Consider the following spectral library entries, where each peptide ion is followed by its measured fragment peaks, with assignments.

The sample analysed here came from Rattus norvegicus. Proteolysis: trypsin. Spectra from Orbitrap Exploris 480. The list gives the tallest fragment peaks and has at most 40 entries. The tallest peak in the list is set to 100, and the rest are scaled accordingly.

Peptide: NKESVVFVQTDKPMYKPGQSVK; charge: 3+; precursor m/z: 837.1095
120.081 = 6 "imm F"
129.102 = 88 "y1-H2O"
147.113 = 7 "y1"
184.108 = 14
198.124 = 9
226.119 = 35 "b2-NH3"
226.328 = 13
243.145 = 23 "b2"
247.144 = 9 "int(VF)"
268.129 = 7
286.176 = 7 "int(SVV)"
316.150 = 5 "int(ESV)"
333.213 = 5 "y3"
372.187 = 22 "b3"
375.203 = 5 "int(FVQ)"
443.235 = 8
459.220 = 5 "b4"
558.288 = 8 "b5"
615.346 = 53 "y6"
657.358 = 8 "b6"
672.310 = 5
743.442 = 10 "y7"
802.427 = 9
831.437 = 7 "parent-NH3 3+"
903.491 = 7 "b8"
906.503 = 9 "y8"
1037.547 = 6 "y9"
1134.596 = 100 "y10"
1230.637 = 8
1262.693 = 20 "y11"
1377.724 = 7 "y12"
1478.768 = 11 "y13"
1606.829 = 12 "y14"
1672.887 = 14
1705.895 = 12 "y15"
1852.963 = 19 "y16"
1952.031 = 18 "y17"
2051.098 = 7 "y18"
2138.133 = 23 "y19"
2267.174 = 26 "y20"
Posterior probability: 99%

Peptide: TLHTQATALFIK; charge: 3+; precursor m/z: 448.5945
120.081 = 87 "imm F"
129.066 = 9
129.102 = 100 "y1-H2O"
136.076 = 97
147.113 = 56 "y1"
163.054 = 29
174.004 = 9
175.119 = 24
187.144 = 24 "a2"
191.048 = 9
201.123 = 9
210.025 = 17
226.321 = 17
226.337 = 11
233.165 = 20
237.123 = 11
238.002 = 66
244.165 = 10
249.160 = 28
260.197 = 29 "y2"
261.160 = 13
275.208 = 16
288.203 = 11
332.197 = 12 "int(ALF)"
352.197 = 13 "b3"
361.026 = 18
362.026 = 31
407.265 = 23 "y3"
470.272 = 11
520.350 = 21 "y4"
535.360 = 15
553.305 = 11 "a5"
581.307 = 11 "b5"
591.386 = 23 "y5"
613.369 = 15
671.347 = 9
692.434 = 13 "y6"
717.402 = 14
895.455 = 35
964.544 = 9
Posterior probability: 99%

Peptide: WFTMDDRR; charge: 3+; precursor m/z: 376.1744
120.081 = 65 "imm F"
129.102 = 15
130.065 = 15
132.081 = 31
144.081 = 6
147.113 = 10
157.097 = 6
159.092 = 68 "imm W"
170.060 = 100
173.092 = 9
173.128 = 6
175.119 = 33 "y1"
177.102 = 7
190.068 = 7
201.087 = 5
204.134 = 5
205.100 = 6
221.128 = 14 "int(FT-CO)"
226.328 = 18
234.128 = 7
249.123 = 6 "int(FT)"
271.144 = 8
278.113 = 8
279.107 = 6
284.172 = 7
289.134 = 14
306.160 = 5 "a2"
331.220 = 57 "y2"
358.068 = 9
360.066 = 9
446.247 = 68 "y3"
544.247 = 12 "y4-NH3"
550.297 = 6
551.318 = 11
561.274 = 10 "y4"
637.328 = 13
692.314 = 15 "y5"
793.362 = 34 "y6"
940.430 = 47 "y7"
995.433 = 5
Posterior probability: 99%